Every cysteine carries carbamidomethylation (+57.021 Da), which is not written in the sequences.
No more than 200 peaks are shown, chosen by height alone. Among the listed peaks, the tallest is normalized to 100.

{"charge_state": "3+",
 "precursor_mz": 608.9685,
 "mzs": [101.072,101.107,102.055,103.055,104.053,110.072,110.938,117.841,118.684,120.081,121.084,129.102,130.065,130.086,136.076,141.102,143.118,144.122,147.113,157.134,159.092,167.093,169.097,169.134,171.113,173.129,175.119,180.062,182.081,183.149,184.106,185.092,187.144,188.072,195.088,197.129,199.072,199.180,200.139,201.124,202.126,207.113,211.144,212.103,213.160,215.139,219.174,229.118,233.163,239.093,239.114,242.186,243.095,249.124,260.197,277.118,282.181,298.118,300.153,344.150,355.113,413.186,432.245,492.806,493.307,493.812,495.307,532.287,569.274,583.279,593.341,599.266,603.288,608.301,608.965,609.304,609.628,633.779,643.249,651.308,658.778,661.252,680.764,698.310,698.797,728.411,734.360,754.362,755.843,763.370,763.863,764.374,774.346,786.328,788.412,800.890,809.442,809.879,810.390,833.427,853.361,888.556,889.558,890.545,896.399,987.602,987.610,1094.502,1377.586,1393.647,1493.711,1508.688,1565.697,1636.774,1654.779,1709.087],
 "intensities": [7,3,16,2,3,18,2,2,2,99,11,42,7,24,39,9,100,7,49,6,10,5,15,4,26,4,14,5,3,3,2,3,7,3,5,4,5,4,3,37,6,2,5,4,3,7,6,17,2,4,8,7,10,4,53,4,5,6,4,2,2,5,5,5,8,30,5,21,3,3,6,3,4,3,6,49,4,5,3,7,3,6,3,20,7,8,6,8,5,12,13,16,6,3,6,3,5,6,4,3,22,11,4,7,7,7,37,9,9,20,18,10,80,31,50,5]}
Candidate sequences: {"GIESLSVEALGALDGDLK and a calcium ion in place of two protons (+37.947 Da), position not fixed by the fragments": "low, 40%", "another sequence or form": "low, 60%"}
Precursor neutral mass: 1823.884 Da
Annotation: [(147.11, "y_1"), (260.20, "y_2"), (432.25, "y_4"), (788.41, "y_8"), (763.37, "y_15^2"), (1654.78, "y_16"), (171.11, "b_2"), (300.15, "b_3"), (853.36, "b_8"), (1094.50, "b_11"), (1393.65, "b_14"), (1565.70, "b_16"), (129.10, "y_1-18"), (130.09, "y_1-17"), (242.19, "y_2-18"), (754.36, "y_15-18^2"), (1636.77, "y_16-18"), (143.12, "a_2"), (603.29, "precursor-17^3"), (608.97, "precursor^3"), (101.11, "imm. K"), (102.06, "imm. E"), (144.12, "a_2 13C")]

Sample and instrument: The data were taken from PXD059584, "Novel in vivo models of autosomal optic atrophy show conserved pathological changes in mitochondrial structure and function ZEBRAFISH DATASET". The sample was obtained from Danio rerio. Sample details: material: larval heads. Protein cleavage by trypsin. MS instrument: Q Exactive. Fragment peaks have been charge-reduced to 1+ wherever their charge could be determined.